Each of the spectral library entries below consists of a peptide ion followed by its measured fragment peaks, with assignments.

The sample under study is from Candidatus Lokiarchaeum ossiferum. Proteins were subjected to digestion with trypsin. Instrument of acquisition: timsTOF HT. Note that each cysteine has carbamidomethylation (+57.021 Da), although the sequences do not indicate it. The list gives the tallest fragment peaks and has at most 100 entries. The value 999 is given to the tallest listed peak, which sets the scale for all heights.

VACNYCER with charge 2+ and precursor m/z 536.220
195.200	40
212.052	38
230.060	48
240.137	41
271.081	56
283.133	39
304.166	86 [y2]
304.171	58
309.151	72
314.625	51
331.139	93 [b3]
331.149	51
337.148	48
391.228	39
397.143	44
400.658	69
403.661	39
407.211	34
410.155	45
421.113	39
434.640	65
438.142	47 [int CNY]
442.651	301 [y6-NH3++]
447.233	63
451.161	57
451.169	115 [y6++]
451.671	145
455.164	31
464.184	190
464.196	210 [y3]
471.278	31
475.213	35
478.173	153 [y7-NH3++]
486.690	192 [y7++]
492.190	57
512.207	32
513.705	71
514.772	72
518.121	30
518.206	80
525.230	35
526.169	59
526.299	37
526.745	45
527.237	44
527.280	51
528.241	55
534.254	37
546.210	35
563.216	53
568.187	44
570.250	34
573.322	59
586.340	29
625.087	45
627.253	632 [y4]
627.269	50
633.231	37
643.260	35
659.336	50
659.439	41
669.206	35
707.242	34
724.265	44
724.275	77 [y5-NH3]
741.293	977 [y5]
751.276	40
752.257	41
752.272	80
753.263	44
754.277	32
755.230	33
774.350	31
782.408	82
793.297	41
801.344	48
812.325	37
815.400	37
823.272	37
829.413	61
838.330	44
884.291	34
884.306	87 [y6-NH3]
884.320	48
894.359	32
901.261	71
901.312	87
901.330	999 [y6]
902.345	91
902.404	32
903.345	160
904.327	79
912.310	47
914.310	40
955.496	51
955.518	39
956.442	30
972.365	634 [y7]
974.363	136
983.352	51
Reliability: 0.99

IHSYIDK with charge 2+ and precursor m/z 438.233
223.105	38
223.118	44
223.154	45 [a2]
234.115	59
234.127	35
244.129	42 [y2-H2O]
246.038	45
249.153	36
251.106	36
251.148	82 [b2]
262.140	80 [y2]
269.103	37
273.157	42
284.174	77
292.172	42
315.206	33
324.102	54
332.102	31
338.179	86 [b3]
340.131	34
345.087	52
345.096	39
357.214	35 [y3-H2O]
363.666	31
372.687	172 [y6-H2O++]
373.144	30
373.193	51
375.224	142 [y3]
375.231	35
380.160	31
381.692	679 [y6++]
388.154	77
388.165	133
408.693	62
411.219	51
412.126	31
417.199	32
422.174	69
430.708	38
432.220	44
455.244	31
456.972	38
464.266	49
473.245	108
473.256	47
474.255	65
475.265	38
483.222	43
483.232	47 [b4-H2O]
483.241	32
493.256	66
501.234	40
501.250	49 [b4]
531.296	37
538.280	111
538.291	99 [y4]
542.310	31
570.265	72
574.275	32
586.317	52
586.340	31
593.279	76
616.271	180
617.263	34
619.330	30
625.319	999 [y5]
626.259	36
626.300	58
627.318	75
643.339	31
644.296	41
647.300	59
647.355	118
657.312	33
661.313	30
674.345	32
675.315	33
684.422	36
691.307	44
694.320	55
710.242	41
711.332	36
719.376	54
726.332	44
729.346	31
729.356	86 [b6]
729.366	89
744.368	145 [y6-H2O]
744.381	54
747.349	59
749.429	37
761.356	47
761.394	115
762.353	86
762.373	232 [y6]
772.360	55
773.330	34
775.334	31
779.376	49
801.496	33
Reliability: 0.99

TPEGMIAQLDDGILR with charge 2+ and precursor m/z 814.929
244.169	36
290.140	61
302.110	49
328.150	71 [b3]
330.153	43
385.167	40
385.175	128 [b4]
396.263	36
415.166	69 [int PEGM]
438.245	34
440.210	49
448.233	36
450.227	37
458.305	289 [y4]
484.752	35
488.213	133
489.228	35
498.202	43 [b5-H2O]
516.210	358 [b5]
528.250	34 [int PEGMI]
539.283	66
546.751	38
554.764	40
557.289	37
566.350	34
566.358	53
573.338	215 [y5]
601.305	190 [a6]
601.830	33
610.747	37
611.276	51 [b6-H2O]
626.835	35
629.296	585 [b6]
631.833	45
644.779	34
645.344	62
645.825	34
664.780	43
666.849	51
669.389	38
681.831	50
682.320	42 [b7-H2O]
683.320	60
688.361	314 [y6]
690.341	38
699.326	34
699.344	114
700.336	302 [b7]
701.315	34
702.339	58
705.341	37
715.870	36 [y13++]
716.367	53 [y13++ iso1]
717.362	63
733.394	42
746.157	38
763.397	103
764.398	509 [y14++]
775.378	45
783.896	68
801.451	432 [y7]
805.914	156 [p-H2O++]
806.412	208 [p-NH3++]
806.898	84
808.291	33
810.357	52
816.729	47
817.061	51
828.393	217 [b8]
844.498	39
889.424	45
923.198	41
923.458	58 [b9-H2O]
929.507	426 [y8]
939.500	36
940.194	41
941.478	40 [b9]
943.467	36
944.496	46
959.498	64
960.512	86
983.441	46
989.173	36
994.529	73
1000.541	999 [y9]
1011.421	46
1018.865	39
1056.503	90 [b10]
1072.597	81
1073.578	46
1113.630	237 [y10]
1114.626	264 [y10 iso1]
1182.553	36
1191.259	37
1203.031	37
1244.668	57 [y11]
1283.595	39
1301.683	176 [y12]
1341.637	46 [b13]
1431.739	109
Reliability: 0.90

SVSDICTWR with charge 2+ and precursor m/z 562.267
214.081	39
233.087	37
237.128	54
261.200	51
287.154	36
299.138	44
304.043	47
306.754	52
328.071	43
344.128	38
361.151	34
361.170	34 [a4]
361.198	42 [y2]
368.179	100 [y5++]
372.209	37
373.680	39
374.193	43
385.221	34
389.163	55 [b4]
400.213	35
404.228	40
405.194	44
408.210	42
429.194	52
441.245	35
448.249	69
460.282	36
462.246	48 [y3]
463.249	52
463.285	39
474.261	33
475.267	34
486.752	42
509.250	59
527.811	77
537.268	49
544.345	33
547.854	48
548.340	47
552.762	43
553.251	76 [p-H2O++]
559.211	36
576.278	60
576.295	82
578.309	33
579.802	37
584.801	50
586.317	33
591.322	93
602.323	33
619.316	73
622.271	379 [y4]
623.282	138
632.334	121
632.349	45
646.841	55
647.836	71
649.338	65
681.341	49
690.380	39
707.331	38
708.330	67
708.374	44
709.373	50
717.393	41
717.402	64
728.848	150
728.877	37
729.364	42
729.872	43
730.357	38
735.328	37
735.364	265 [y5]
736.352	35
745.421	111
773.401	44
781.392	33
793.374	37
795.398	80
810.373	33
815.410	71
819.431	45
833.374	35 [y6-NH3]
846.471	74
847.495	38
848.464	50
850.383	160 [y6]
850.394	92
851.387	168 [y6 iso1]
862.482	51
875.427	46
912.460	113
934.418	38
934.451	36
934.464	121
935.451	60
937.418	999 [y7]
939.409	123
963.477	35
981.491	42
Reliability: 0.99

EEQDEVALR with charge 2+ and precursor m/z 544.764
231.096	57 [a2]
241.079	82 [b2-H2O]
244.093	31 [int QD]
245.072	52
258.111	23 [int EQ]
259.086	57
271.178	21 [y2-NH3]
272.097	20
272.162	32
288.201	195 [y2]
324.199	22
341.146	18
341.221	19
342.214	18 [y3-NH3]
351.125	48
356.106	83
356.115	25
359.226	42
359.238	588 [y3]
367.233	24
369.137	234 [b3-H2O]
370.249	19
373.131	40
387.151	34 [b3]
397.712	28
406.716	230 [y7-H2O++]
407.203	25 [y7-NH3++]
410.173	34
415.718	35 [y7++]
416.727	19
420.155	33
430.720	18
437.169	19
438.159	91
449.123	19
455.177	40
456.186	20
458.310	483 [y4]
466.153	22
466.162	50
467.146	121
468.286	22
471.730	30 [y8-NH3++]
479.244	21
480.726	21
481.966	25
484.168	278 [b4-H2O]
503.193	21
514.949	23
515.259	25
525.231	22
532.164	20
535.562	28
550.166	28
566.213	20
569.336	156 [y5-H2O]
569.351	41
577.313	20
578.176	65
583.237	19
587.352	469 [y5]
596.178	28
613.211	99 [b5-H2O]
613.226	46
628.303	23
631.222	18 [b5]
636.314	19
637.818	18
644.283	18
666.269	19
666.312	20
667.250	24
684.365	22 [y6-H2O]
685.374	31
694.359	30
701.320	181
702.359	37
702.378	999 [y6]
703.365	39
705.338	18
712.275	22 [b6-H2O]
712.364	21
728.380	18
772.341	22
772.353	77
772.368	34
795.400	84
795.418	26
812.427	72 [y7-H2O]
813.258	18
813.409	316 [y7-NH3]
815.427	27
830.436	601 [y7]
831.451	66
878.385	19
919.424	22
941.466	32 [y8-H2O]
942.461	35 [y8-NH3]
959.482	66 [y8]
959.497	19
Reliability: 0.99